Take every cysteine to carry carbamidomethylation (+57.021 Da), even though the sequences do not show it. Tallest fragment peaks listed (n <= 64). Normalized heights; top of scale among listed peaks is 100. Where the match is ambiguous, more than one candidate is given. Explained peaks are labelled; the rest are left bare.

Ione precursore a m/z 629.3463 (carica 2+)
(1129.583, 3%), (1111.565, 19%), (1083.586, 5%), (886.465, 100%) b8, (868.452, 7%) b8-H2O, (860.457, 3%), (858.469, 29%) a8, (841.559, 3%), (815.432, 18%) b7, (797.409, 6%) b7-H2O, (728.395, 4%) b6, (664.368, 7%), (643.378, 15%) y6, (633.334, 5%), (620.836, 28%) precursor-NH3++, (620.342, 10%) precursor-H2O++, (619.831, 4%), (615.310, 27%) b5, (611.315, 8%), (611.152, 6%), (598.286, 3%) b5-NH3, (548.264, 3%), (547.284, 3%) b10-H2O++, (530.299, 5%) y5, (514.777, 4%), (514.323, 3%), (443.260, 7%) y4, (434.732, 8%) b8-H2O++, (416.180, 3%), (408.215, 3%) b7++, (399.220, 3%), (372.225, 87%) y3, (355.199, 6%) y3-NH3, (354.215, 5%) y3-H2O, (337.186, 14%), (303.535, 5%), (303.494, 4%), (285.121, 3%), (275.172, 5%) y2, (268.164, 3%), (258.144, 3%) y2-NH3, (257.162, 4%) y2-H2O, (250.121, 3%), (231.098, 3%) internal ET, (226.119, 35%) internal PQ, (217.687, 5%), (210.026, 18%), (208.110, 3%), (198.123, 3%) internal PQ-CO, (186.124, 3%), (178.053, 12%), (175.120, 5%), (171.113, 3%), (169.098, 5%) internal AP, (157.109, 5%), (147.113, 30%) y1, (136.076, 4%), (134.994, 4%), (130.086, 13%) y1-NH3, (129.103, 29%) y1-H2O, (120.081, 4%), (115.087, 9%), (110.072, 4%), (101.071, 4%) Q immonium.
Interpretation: RIETDLSAPQK, 99%
Modifications: none | Elemental formula: C53H92N16O19 | Mass error: +4.4 ppm | Explained intensity: 73% | Neutral mass: 1256.678 Da

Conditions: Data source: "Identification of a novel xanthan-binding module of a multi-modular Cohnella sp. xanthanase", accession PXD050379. Derived from Cohnella sp. Recorded for this sample: strain: 56 VKM B-36720; genome: JAZDQE000000000; material: culture supernatant (secretome); extract: in-gel tryptic digest. The digest was prepared with trypsin. Fragmentation: HCD; instrument: Q Exactive HF.